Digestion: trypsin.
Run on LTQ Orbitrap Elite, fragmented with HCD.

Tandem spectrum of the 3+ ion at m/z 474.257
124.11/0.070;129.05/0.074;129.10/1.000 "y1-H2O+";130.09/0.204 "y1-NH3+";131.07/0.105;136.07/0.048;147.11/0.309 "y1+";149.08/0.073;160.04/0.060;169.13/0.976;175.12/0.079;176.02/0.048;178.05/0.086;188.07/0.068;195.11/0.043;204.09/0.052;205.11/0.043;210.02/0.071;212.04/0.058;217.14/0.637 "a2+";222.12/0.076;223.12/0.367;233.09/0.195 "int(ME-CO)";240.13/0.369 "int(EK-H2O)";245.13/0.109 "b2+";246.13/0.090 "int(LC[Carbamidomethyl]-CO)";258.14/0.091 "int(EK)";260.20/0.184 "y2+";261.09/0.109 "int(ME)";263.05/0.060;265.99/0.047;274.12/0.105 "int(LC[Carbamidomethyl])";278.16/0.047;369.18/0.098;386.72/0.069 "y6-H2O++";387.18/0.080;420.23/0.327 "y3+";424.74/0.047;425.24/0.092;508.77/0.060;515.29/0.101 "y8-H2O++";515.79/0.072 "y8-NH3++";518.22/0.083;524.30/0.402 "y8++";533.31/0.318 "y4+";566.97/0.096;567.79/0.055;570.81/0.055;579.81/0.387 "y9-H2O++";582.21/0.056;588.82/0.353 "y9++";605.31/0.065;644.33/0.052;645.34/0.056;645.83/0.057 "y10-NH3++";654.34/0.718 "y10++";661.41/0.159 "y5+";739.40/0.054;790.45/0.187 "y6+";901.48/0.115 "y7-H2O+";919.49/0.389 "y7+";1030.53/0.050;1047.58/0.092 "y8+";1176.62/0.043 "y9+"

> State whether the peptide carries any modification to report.
Yes. Modification(s): carbamidomethylation on C9.

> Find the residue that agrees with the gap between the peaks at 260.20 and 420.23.
The observed gap, 160.03, agrees with the residue mass of cysteine (C) with carbamidomethylation, 160.03.

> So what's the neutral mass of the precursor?
1419.749 Da, which is the difference m/z − 1.00728 multiplied by 3.

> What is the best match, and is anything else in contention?
LMEKEEKLC[Carbamidomethyl]IK (0.99)

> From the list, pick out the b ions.
b2.

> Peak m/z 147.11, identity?
m/z 147.11 is assigned as y1+, that is, the last residue (K), charge 1+.